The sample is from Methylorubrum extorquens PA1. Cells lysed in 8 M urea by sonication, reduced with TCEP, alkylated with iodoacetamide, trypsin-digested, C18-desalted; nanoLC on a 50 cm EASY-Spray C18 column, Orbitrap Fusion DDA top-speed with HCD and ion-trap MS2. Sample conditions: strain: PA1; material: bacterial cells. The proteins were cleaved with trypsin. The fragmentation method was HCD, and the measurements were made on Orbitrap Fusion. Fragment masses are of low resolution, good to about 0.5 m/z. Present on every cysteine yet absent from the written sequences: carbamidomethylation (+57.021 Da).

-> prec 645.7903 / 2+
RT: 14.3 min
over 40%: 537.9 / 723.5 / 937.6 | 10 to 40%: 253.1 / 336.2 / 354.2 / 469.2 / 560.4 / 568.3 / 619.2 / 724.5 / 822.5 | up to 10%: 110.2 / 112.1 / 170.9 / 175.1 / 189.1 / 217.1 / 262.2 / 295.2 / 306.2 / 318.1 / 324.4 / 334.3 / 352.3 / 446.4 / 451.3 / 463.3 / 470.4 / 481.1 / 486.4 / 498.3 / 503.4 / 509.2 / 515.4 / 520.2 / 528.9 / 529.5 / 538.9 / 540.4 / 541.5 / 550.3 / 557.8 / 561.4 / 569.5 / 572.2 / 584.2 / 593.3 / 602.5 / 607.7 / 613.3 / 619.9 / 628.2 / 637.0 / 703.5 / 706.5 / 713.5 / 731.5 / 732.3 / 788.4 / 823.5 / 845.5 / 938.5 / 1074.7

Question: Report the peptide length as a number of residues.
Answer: Residue count: 12.

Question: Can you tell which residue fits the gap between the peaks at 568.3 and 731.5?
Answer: That is a gap of 163.2, so it matches tyrosine (Y) (residue mass 163.1).

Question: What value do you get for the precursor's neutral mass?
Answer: From (m/z − 1.00728) × 2 we get 1289.566 Da.

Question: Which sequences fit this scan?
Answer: SEHDVYGGPSSR (confident)

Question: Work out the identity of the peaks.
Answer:
ion	m/z
y4	446.4
y5	503.4
y6	560.4
y7	723.5
y8	822.5
y9	937.6
y10	1074.7
y10(2+)	537.9
y11(2+)	602.5
b3	354.2
b4	469.2
b5	568.3
b6	731.5
b7	788.4
b10(2+)	515.4
y10-18(2+)	528.9
b3-18	336.2
b5-18	550.3
b6-18	713.5
a2	189.1
a5	540.4
p-18(2+)	637.0
imm H	110.2
b4 iso1	470.4
y6 iso1	561.4
b5 iso1	569.5
y7 iso1	724.5
b6 iso1	732.3
y8 iso1	823.5
y9 iso1	938.5

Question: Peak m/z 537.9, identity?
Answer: m/z 537.9 is y10(2+): the last 10 residues (HDVYGGPSSR), charge 2+.

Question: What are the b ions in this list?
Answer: b3, b4, b5, b6, b7 and b10.

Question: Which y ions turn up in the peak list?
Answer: y4, y5, y6, y7, y8, y9, y10 and y11.